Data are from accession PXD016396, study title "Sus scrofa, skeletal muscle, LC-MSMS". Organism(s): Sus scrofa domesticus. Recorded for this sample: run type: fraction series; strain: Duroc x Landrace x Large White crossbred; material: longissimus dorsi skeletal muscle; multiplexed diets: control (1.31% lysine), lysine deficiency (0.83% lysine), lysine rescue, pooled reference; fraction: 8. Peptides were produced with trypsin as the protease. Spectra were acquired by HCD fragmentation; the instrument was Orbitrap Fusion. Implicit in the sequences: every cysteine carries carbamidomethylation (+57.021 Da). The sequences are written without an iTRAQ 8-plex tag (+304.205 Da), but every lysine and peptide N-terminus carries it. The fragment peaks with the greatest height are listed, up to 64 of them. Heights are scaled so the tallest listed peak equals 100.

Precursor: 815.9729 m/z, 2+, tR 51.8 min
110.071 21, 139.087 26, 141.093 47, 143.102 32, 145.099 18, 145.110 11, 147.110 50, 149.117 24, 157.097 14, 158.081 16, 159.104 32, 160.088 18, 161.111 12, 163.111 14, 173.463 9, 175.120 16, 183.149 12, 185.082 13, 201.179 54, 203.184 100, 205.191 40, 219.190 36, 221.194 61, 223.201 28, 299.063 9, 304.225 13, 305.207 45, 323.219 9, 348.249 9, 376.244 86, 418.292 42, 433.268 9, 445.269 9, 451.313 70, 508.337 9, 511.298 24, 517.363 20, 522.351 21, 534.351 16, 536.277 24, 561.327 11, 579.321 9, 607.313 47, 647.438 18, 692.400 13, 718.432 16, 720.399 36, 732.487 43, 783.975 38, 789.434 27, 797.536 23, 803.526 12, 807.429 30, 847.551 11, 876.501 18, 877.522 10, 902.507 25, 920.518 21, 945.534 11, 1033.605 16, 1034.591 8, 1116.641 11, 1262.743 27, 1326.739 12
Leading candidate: ACAISILM[Oxidation]K
Est. probability: 0.99
Close rivals: none found
Elemental formula: C57[13C]14H127N17[15N]2O19S2
Monoisotopic mass: 1629.9407 Da
Bond coverage: 8 of 8
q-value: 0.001
Neutral mass: 1629.931 Da
Specificity: one end was not made by the enzyme
Residues the ladder does not order: none
Identified fragments: y1 +K 451.313 | b1 +A 376.244 | b2 +C 536.277 | b3 +A 607.313 | b4 +I 720.399 | b5 +S 807.429 | b6 +I 920.518 | b7 +L 1033.605 | y2-CH4SO 534.351 | y3-CH4SO 647.438 | y5-CH4SO 847.551 | b5-H2O 789.434 | b6-H2O 902.507 | a1 348.249 | a3 579.321 | a4 692.400 | p-CH4SO^2 783.975